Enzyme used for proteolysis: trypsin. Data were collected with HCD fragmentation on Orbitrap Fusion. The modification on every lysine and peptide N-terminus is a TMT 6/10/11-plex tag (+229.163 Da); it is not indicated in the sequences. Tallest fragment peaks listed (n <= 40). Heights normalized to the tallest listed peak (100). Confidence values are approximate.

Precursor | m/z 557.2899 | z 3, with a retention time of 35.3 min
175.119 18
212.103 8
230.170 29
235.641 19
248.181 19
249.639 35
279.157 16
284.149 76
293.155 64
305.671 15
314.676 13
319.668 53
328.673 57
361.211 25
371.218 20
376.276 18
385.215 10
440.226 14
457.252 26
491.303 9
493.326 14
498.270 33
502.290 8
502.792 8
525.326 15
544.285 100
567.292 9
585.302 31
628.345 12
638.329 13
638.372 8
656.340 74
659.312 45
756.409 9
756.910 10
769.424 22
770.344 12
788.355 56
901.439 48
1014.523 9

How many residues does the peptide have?
Residues: 13.

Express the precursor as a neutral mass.
(m/z − 1.00728) × 3 = 1668.848 Da.

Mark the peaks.
y1 +R 175.119
y4 +PNA 457.252
y5 +S 544.285
y6 +D 659.312
y7 +E 788.355
y8 +L 901.439
y9 +I 1014.523
b1 +M 361.211
b2 +H 498.270
b2++ 249.639
b3 +S 585.302
b3++ 293.155
b4 +A 656.340
b4++ 328.673
b5 +I 769.424
b5++ 385.215
y4-NH3 440.226
y7-H2O 770.344
b3-H2O 567.292
b3-H2O++ 284.149
b4-H2O 638.329
b4-H2O++ 319.668
a4 628.345
PN internal 212.103
whole tag 230.170

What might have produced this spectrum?
MHSAILEDSPNAR
Estimated probability: 99%

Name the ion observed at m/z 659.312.
The peak at m/z 659.312 belongs to y6, i.e. the last 6 residues (DSPNAR), charge 1+.

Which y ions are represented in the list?
y1, y4, y5, y6, y7, y8 and y9.

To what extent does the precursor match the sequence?
Compared with the calculated m/z (557.2892), the error amounts to +1.3 ppm.